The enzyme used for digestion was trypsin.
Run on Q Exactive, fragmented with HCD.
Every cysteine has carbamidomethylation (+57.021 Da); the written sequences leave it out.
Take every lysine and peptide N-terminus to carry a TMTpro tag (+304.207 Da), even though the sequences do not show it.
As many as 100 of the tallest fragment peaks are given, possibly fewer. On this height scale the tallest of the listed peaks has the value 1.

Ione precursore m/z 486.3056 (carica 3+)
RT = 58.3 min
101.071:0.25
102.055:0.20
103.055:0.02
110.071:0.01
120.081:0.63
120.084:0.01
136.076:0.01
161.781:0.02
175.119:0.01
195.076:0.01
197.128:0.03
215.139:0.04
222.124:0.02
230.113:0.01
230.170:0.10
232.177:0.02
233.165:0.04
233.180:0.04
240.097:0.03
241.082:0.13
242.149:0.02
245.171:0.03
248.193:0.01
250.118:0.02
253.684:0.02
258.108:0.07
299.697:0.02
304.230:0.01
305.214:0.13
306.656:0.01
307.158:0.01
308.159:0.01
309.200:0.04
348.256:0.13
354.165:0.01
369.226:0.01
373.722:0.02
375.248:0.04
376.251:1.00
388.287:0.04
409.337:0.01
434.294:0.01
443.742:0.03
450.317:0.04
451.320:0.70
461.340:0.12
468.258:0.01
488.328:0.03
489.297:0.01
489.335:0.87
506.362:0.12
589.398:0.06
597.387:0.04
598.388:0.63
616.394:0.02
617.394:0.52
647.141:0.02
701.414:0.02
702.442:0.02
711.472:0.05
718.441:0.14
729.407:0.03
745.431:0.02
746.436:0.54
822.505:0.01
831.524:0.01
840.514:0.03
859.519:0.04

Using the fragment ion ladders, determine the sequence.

The neutral mass of the precursor (m/z 486.3056, 3+) is 1455.895 Da.

Reading the y ions from the C-terminus, with water plus a proton (19.018) as the start:
y1 451.320: +432.302 = K(+304.21)
y2 598.388: +147.068 = F
y3 711.472: +113.084 = L/I
y4 840.514: +129.042 = E
The whole peptide (MH+) lies 616.39 above the last y ion, matching a stretch that the mass alone does not identify

From a start of one proton (1.007), the b ions read from the N-terminal end:
b1 376.251: +375.244 = A with the terminal +304.21
b2 489.335: +113.084 = L/I
b3 617.394: +128.059 = Q
b4 746.436: +129.042 = E
b5 859.519: +113.083 = L/I
MH+ less water exceeds the last b ion by 579.37, corresponding to a gap (could be F + K(+304.21), in either order)

The matching peptide is AIQELFK; 1455.895 Da is its calculated mass. The mass differences alone cannot distinguish L from I.

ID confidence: confident
What each peak is: {"y1": 451.32, "y2": 598.39, "y2++": 299.70, "y3": 711.47, "y4": 840.51, "b1": 376.25, "b2": 489.34, "b3": 617.39, "b4": 746.44, "b5": 859.52, "y1-NH3": 434.29, "y4-H2O": 822.51, "b4-NH3": 729.41, "a1": 348.26, "a2": 461.34, "a3": 589.40, "a4": 718.44, "a5": 831.52, "QE-CO internal": 230.11, "QE-H2O internal": 240.10, "IQ internal": 242.15, "QE internal": 258.11, "imm. Q": 101.07, "imm. E": 102.06, "imm. F": 120.08, "whole tag": 305.21}